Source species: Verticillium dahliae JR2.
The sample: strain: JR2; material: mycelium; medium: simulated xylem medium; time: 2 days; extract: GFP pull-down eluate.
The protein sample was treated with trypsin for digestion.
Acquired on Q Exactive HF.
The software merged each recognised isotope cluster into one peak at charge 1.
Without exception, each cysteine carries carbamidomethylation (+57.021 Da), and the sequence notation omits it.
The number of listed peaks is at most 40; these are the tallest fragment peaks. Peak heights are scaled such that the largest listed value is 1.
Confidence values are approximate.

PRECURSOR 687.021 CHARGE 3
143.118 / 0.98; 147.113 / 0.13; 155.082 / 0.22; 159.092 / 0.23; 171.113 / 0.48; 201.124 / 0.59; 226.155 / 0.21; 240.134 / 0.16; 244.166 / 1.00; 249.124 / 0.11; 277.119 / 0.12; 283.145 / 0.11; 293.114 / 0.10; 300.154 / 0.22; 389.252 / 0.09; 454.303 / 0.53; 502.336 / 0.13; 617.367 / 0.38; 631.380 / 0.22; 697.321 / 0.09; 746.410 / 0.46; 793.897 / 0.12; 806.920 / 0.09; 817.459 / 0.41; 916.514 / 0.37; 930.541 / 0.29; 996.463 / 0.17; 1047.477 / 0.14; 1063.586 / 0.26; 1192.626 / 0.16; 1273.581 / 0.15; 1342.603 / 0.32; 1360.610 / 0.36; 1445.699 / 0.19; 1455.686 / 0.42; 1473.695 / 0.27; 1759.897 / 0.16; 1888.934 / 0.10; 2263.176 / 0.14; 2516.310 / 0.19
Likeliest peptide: GLEFYEKEFGIEYPLPK (0.99)
Modifications: none
Chemical formula: C100H143N19O28
Backbone bonds with an ion: 11 of 16
Assigned peaks:
143.118 / 0.98 <a2>; 147.113 / 0.13 <y1>; 155.082 / 0.22 <?>; 159.092 / 0.23 <?>; 171.113 / 0.48 <b2>; 201.124 / 0.59 <?>; 226.155 / 0.21 <y2-H2O>; 240.134 / 0.16 <?>; 244.166 / 1.00 <y2>; 249.124 / 0.11 <internal EF-CO>; 277.119 / 0.12 <internal EF>; 283.145 / 0.11 <?>; 293.114 / 0.10 <internal YE>; 300.154 / 0.22 <b3>; 389.252 / 0.09 <?>; 454.303 / 0.53 <y4>; 502.336 / 0.13 <?>; 617.367 / 0.38 <y5>; 631.380 / 0.22 <?>; 697.321 / 0.09 <?>; 746.410 / 0.46 <y6>; 793.897 / 0.12 <?>; 806.920 / 0.09 <y13++>; 817.459 / 0.41 <?>; 916.514 / 0.37 <y8>; 930.541 / 0.29 <?>; 996.463 / 0.17 <b8>; 1047.477 / 0.14 <?>; 1063.586 / 0.26 <y9>; 1192.626 / 0.16 <y10>; 1273.581 / 0.15 <?>; 1342.603 / 0.32 <?>; 1360.610 / 0.36 <?>; 1445.699 / 0.19 <?>; 1455.686 / 0.42 <?>; 1473.695 / 0.27 <?>; 1759.897 / 0.16 <y14>; 1888.934 / 0.10 <y15>; 2263.176 / 0.14 <?>; 2516.310 / 0.19 <?>